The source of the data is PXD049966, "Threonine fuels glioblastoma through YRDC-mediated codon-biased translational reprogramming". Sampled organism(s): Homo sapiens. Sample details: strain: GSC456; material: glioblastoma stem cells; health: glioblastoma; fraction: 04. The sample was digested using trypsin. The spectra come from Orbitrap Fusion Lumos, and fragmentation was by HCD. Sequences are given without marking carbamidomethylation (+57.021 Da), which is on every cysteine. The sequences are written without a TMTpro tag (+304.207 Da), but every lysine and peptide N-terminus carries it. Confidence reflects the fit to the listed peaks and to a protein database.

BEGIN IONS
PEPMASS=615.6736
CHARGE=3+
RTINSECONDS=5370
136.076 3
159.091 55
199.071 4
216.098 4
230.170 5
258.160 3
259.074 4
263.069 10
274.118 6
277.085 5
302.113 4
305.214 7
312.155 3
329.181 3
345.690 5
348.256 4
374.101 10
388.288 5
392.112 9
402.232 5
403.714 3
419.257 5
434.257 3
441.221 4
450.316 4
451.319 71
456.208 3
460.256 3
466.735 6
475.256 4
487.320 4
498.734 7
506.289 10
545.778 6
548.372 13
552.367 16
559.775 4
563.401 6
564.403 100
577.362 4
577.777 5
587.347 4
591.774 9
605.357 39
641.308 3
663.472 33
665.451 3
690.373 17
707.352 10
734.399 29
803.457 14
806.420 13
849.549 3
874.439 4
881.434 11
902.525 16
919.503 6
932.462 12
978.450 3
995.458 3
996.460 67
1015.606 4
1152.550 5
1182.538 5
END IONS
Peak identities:
mz,ion
451.32,y1 +K
564.40,y2 +L
663.47,y3 +V
849.55,y4 +W
419.26,b1 +N
506.29,b2 +S
605.36,b3 +V
734.40,b4 +E
881.43,b5 +M[+15.9949]
996.46,b6 +D
1182.54,b7 +W
587.35,b3-H2O
932.46,b6-CH4SO
978.45,b6-H2O
577.36,a3
259.07,int EM[+15.9949]-H2O
263.07,int M[+15.9949]D
274.12,int DW-CO
277.09,int EM[+15.9949]
302.11,int DW
374.10,int EM[+15.9949]D-H2O
392.11,int EM[+15.9949]D
159.09,Imm-W
305.21,cleaved tag
Potential peptides: {"NSVEM[+15.9949]DWVLK": 0.99}
Molecular formula: C70[13C]14H135N15[15N]4O24S
Intensity explained: 68%
Protein: Heterogeneous nuclear ribonucleoprotein H2 (HNRNPH2, P55795)
Protein positions: 89-98
Precursor neutral mass: 1843.999 Da
Order not shown by the fragments: none